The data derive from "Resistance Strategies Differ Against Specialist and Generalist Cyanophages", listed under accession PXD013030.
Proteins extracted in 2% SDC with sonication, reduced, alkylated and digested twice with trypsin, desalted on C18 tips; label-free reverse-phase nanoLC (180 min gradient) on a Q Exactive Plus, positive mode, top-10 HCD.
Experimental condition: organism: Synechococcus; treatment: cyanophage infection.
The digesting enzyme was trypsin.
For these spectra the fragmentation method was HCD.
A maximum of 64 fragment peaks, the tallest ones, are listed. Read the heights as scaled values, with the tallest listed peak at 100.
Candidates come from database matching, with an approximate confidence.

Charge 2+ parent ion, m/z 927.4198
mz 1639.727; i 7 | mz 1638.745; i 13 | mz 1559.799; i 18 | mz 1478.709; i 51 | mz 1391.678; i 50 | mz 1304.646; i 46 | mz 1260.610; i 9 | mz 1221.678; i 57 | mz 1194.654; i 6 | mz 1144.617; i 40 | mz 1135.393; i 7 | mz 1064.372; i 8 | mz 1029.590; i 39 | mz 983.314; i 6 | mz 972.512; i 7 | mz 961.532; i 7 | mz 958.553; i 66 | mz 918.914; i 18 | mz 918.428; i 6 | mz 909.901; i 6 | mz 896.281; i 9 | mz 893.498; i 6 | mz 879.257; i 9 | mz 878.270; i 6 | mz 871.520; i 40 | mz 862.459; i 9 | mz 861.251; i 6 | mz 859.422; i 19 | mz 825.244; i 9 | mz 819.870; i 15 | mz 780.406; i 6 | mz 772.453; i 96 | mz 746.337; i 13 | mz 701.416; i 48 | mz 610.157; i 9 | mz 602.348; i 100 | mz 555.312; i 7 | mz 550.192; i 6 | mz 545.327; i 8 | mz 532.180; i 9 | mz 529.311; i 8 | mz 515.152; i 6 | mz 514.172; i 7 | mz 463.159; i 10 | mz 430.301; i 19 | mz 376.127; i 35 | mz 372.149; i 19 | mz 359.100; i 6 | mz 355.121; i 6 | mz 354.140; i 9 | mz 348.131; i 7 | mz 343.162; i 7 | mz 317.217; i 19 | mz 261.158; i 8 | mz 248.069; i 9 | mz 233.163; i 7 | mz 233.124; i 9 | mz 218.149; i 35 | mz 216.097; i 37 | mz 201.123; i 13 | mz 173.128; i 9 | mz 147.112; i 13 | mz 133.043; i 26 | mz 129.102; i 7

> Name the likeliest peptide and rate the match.
TNC[Carbamidomethyl]SSC[Carbamidomethyl]DASVAVGDLVAK, confident, 99%

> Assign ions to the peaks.
129.102	y1-H2O
133.043	Imm-C(cam)
147.112	y1
201.123	y2-NH3
216.097	b2
218.149	y2
248.069	internal C[Carbamidomethyl]S
317.217	y3
343.162	internal AVGD
348.131	a3
359.100	b3-NH3
376.127	b3
430.301	y4
463.159	b4
532.180	b5-H2O
545.327	y5
550.192	b5
602.348	y6
701.416	y7
772.453	y8
819.870	y16++
825.244	b7
871.520	y9
878.270	b8-H2O
879.257	b8-NH3
896.281	b8
958.553	y10
983.314	b9
1029.590	y11
1064.372	b10-H2O
1144.617	y12
1304.646	y13
1391.678	y14
1478.709	y15
1638.745	y16

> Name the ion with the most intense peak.
The ion y6 accounts for m/z 602.348: the last 6 residues (GDLVAK), charge 1+.

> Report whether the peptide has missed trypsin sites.
No missed sites.